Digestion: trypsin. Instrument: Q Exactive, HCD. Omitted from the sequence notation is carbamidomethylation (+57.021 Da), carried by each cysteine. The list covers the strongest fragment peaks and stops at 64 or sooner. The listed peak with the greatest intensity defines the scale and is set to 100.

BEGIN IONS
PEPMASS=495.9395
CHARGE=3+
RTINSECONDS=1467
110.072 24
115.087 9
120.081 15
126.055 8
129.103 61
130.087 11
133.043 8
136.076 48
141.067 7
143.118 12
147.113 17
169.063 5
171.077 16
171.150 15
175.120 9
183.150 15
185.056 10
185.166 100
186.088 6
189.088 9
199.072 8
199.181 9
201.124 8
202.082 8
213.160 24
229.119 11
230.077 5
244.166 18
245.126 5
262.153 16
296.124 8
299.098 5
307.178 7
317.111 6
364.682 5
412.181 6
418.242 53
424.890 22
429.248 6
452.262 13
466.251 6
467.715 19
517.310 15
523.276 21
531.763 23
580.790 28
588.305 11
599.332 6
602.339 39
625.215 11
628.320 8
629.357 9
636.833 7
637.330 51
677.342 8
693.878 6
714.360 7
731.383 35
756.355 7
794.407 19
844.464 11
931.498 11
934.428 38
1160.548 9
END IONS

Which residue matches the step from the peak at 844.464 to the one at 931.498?
The spacing of 87.034 matches serine (S), whose residue mass is 87.032.

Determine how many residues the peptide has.
Peptide length = 13 residues.

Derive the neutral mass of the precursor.
Multiplying (m/z − 1.00728) by 3 gives a neutral mass of 1484.797 Da.

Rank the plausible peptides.
  VIIDNSLEGNQRK | secure, 99%

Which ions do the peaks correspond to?
129.103 = y1-H2O+, 130.087 = y1-NH3+, 147.113 = y1+, 185.166 = a2+, 213.160 = b2+, 299.098 = int DNS-H2O, 317.111 = int DNS, 466.251 = y8++, 523.276 = y9++, 580.790 = y10++, 602.339 = y5+, 628.320 = y11-H2O++, 637.330 = y11++, 693.878 = y12++, 714.360 = y6-NH3+, 731.383 = y6+, 844.464 = y7+, 931.498 = y8+

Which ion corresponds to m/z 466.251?
That peak, m/z 466.251, is y8++: the last 8 residues (SLEGNQRK), charge 2+.

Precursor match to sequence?
The calculated m/z is 495.9388, so the error is +1.3 ppm.

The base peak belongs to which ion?
m/z 185.166 is identified as a2+, representing the first 2 residues (VI), charge 1+, minus CO.